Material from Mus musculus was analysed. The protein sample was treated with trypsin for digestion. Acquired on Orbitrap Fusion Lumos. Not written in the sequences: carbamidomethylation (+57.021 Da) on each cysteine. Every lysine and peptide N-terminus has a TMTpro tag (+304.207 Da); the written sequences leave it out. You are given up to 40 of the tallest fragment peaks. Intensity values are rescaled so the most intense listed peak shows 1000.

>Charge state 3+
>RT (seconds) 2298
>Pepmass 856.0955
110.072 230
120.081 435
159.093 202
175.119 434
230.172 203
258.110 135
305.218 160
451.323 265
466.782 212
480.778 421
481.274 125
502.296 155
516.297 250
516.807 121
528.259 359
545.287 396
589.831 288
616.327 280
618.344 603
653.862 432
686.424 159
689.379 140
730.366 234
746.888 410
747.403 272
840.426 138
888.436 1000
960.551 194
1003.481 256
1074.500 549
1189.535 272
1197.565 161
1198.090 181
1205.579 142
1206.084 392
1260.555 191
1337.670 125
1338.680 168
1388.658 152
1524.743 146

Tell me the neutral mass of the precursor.
Neutral mass = 3 × (m/z − 1.00728) = 2565.265 Da.

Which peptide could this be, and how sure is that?
RLEQEAFGAADADGTNAPSWR - very strong

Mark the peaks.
{"120.081": "imm(F)", "159.093": "imm(W)", "175.119": "y1", "258.110": "internal EQ", "305.218": "tag ion", "480.778": "b5(2+)", "516.297": "b6(2+)", "528.259": "y4-17", "545.287": "y4", "589.831": "b7(2+)", "616.327": "y5", "618.344": "b8(2+)", "653.862": "b9(2+)", "686.424": "b3-17", "689.379": "b10(2+)", "730.366": "y6", "746.888": "b11(2+)", "888.436": "y8", "960.551": "b5", "1074.500": "y10", "1189.535": "y11", "1260.555": "y12"}

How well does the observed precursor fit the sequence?
By calculation the m/z is 856.0917, which means an error of +4.4 ppm.

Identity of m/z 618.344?
m/z 618.344 represents b8(2+), namely the first 8 residues (RLEQEAFG), charge 2+.